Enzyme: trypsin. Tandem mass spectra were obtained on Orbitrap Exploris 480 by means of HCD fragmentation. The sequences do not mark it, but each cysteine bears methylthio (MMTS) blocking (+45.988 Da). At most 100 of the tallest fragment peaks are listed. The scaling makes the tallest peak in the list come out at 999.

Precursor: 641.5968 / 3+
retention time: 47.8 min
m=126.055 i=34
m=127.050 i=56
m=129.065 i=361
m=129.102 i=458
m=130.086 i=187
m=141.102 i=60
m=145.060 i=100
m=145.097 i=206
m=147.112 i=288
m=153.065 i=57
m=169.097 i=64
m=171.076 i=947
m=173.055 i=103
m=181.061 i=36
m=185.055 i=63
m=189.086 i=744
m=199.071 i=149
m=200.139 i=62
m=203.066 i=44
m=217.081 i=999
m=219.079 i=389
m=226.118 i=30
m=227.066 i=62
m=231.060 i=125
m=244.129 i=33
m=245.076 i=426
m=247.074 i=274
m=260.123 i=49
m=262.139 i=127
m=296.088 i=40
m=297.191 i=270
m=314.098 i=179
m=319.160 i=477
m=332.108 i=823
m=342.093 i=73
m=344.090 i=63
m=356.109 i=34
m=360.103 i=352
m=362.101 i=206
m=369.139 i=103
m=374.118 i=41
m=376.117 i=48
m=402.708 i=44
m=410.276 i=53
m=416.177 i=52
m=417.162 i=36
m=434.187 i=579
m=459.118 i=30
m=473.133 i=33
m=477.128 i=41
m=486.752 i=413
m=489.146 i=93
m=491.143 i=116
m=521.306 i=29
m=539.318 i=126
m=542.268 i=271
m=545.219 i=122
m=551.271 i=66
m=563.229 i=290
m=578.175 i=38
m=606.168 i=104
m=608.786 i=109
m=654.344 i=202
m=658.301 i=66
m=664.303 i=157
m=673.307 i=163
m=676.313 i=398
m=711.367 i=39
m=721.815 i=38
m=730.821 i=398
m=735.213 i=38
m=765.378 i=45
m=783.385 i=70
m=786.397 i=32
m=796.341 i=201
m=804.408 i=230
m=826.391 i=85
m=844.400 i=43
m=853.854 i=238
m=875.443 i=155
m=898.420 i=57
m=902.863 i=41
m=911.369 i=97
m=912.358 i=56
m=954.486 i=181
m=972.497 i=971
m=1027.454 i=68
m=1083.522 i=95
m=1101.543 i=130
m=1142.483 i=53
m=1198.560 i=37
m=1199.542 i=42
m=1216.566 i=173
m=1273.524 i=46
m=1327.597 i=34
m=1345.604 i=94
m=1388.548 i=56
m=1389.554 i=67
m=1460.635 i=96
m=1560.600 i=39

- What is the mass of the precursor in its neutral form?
  Computed: 1921.769 Da. Method: (m/z − 1.00728) × 3.

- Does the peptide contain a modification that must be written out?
  Yes, record deamidation on N14.

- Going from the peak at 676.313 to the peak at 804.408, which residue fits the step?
  It works out to 128.095, which fits lysine (K) (residue mass 128.095).

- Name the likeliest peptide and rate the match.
  TDDMDEDEPAKLEN(deam)GDK
Conf.: very strong, 99%

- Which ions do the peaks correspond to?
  {"129.102": "y1-H2O", "130.086": "y1-NH3", "141.102": "int PA-CO", "145.060": "int N(deam)G-CO", "147.112": "y1", "169.097": "int PA", "173.055": "int N(deam)G", "189.086": "a2", "199.071": "b2-H2O", "200.139": "int AK", "203.066": "int DD-CO", "217.081": "b2", "219.079": "int DM-CO", "227.066": "int DE-H2O", "231.060": "int DD", "244.129": "y2-H2O", "245.076": "int DE", "247.074": "int DM", "262.139": "y2", "297.191": "int PAK", "314.098": "b3-H2O", "319.160": "y3", "332.108": "b3", "342.093": "int DED-H2O", "356.109": "int EDE-H2O", "360.103": "int DED", "362.101": "int DDM", "374.118": "int EDE", "376.117": "int MDE", "402.708": "y7²⁺", "410.276": "int PAKL", "416.177": "y4-H2O", "417.162": "y4-NH3", "434.187": "y4", "477.128": "int DDMD", "486.752": "y9²⁺", "489.146": "int DEDE", "491.143": "int DMDE", "539.318": "int PAKLE", "542.268": "y10-H2O²⁺", "545.219": "y5-H2O", "551.271": "y10²⁺", "563.229": "y5", "578.175": "b5", "608.786": "y11²⁺", "654.344": "int PAKLEN(deam)", "658.301": "y6-H2O", "664.303": "y12-H2O²⁺", "673.307": "y12²⁺", "676.313": "y6", "721.815": "y13-H2O²⁺", "730.821": "y13²⁺", "786.397": "y7-H2O", "796.341": "y14²⁺", "804.408": "y7", "853.854": "y15²⁺", "875.443": "y8", "911.369": "y16²⁺", "954.486": "y9-H2O", "972.497": "y9", "1083.522": "y10-H2O", "1101.543": "y10", "1198.560": "y11-H2O", "1199.542": "y11-NH3", "1216.566": "y11", "1327.597": "y12-H2O", "1345.604": "y12", "1460.635": "y13"}

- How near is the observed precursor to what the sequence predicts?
  The calculated m/z equals 641.5984; accordingly, the error equals -2.6 ppm.

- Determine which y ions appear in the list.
  y1, y2, y3, y4, y5, y6, y7, y8, y9, y10, y11, y12, y13, y14, y15 and y16.

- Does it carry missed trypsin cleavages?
  1 skipped, after K11.

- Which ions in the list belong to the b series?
  b2, b3 and b5.